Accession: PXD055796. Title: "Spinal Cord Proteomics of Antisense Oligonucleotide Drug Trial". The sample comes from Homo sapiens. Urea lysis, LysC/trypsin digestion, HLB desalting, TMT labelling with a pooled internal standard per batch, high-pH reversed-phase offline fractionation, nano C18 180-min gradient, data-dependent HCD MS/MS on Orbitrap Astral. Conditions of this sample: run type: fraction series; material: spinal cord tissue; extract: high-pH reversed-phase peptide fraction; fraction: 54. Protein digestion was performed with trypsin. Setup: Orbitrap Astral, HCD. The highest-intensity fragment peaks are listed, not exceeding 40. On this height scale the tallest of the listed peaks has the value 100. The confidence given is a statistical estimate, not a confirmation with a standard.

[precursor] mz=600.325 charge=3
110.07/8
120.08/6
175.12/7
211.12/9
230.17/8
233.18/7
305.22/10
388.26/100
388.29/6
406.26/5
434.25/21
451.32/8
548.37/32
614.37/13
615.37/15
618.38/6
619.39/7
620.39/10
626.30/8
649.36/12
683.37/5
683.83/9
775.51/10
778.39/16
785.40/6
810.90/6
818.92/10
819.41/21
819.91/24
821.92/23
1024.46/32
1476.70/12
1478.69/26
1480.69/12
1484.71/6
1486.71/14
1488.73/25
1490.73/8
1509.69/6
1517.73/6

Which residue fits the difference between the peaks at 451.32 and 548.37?
The observed gap, 97.05, agrees with the residue mass of proline (P), 97.05.

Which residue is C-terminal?
Lysine, i.e. K.

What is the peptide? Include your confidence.
[TMTpro]-ESQEMDARPK[TMTpro] [0.99]

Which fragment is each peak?
y4²⁺ = 388.26; a1 = 406.26; b1 = 434.25; y1 = 451.32; y2 = 548.37; b8²⁺ = 626.30; b3 = 649.36; y9²⁺ = 683.37; y4 = 775.51; b4 = 778.39; b6 = 1024.46

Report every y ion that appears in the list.
y1, y2, y4 and y9.

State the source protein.
Adaptin ear-binding coat-associated protein 1 (NECAP1, Q8NC96), residues 139 to 148.

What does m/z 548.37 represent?
The ion at m/z 548.37 is y2, corresponding to the last 2 residues (PK), charge 1+.

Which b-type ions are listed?
b1, b3, b4, b6 and b8.